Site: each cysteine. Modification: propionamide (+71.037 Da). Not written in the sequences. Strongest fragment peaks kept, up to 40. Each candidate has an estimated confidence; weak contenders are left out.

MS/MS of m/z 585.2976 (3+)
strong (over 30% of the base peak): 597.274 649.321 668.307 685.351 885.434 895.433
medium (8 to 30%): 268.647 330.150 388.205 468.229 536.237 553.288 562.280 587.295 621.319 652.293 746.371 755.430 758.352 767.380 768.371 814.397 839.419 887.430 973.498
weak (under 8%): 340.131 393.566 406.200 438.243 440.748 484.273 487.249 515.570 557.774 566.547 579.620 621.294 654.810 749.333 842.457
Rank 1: DKEYLPIGGLAEFCK
Confidence: high
Modifications: only the fixed ones; Calculated mass: 1752.8757 Da; Precursor error: -2.7 ppm; Explained intensity: 58%; Bonds covered: 8 of 14; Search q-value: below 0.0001; From protein: Aspartate aminotransferase, mitochondrial (GOT2, P00505); Position in protein: 93-107; Organism: Homo sapiens; Observed mass: 1752.871 Da
Matched peaks: 649.321 (b5) | 895.433 (y8) | 668.307 (y5) | 597.274 (y4) | 536.237 (b4) | 621.319 (a5) | 746.371 (b6) | 973.498 (b9) | 468.229 (y3) | 553.288 (y10++) | 579.620 (p-NH3+++) | 406.200 (int. EYL) | 487.249 (b9++)

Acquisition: The sample originates from Homo sapiens. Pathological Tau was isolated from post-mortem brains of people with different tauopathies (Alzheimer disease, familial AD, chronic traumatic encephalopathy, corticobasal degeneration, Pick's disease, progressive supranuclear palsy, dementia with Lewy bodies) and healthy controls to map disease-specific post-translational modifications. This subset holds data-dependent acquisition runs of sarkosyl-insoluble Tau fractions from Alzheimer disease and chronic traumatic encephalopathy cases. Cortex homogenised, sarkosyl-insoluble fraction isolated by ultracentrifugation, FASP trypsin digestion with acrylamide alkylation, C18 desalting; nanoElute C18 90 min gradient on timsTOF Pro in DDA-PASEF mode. Sample conditions: material: cerebral cortex; clinical group: Alzheimer disease; extract: sarkosyl-insoluble fraction. enzyme=trypsin. The instrument in this experiment was timsTOF Pro.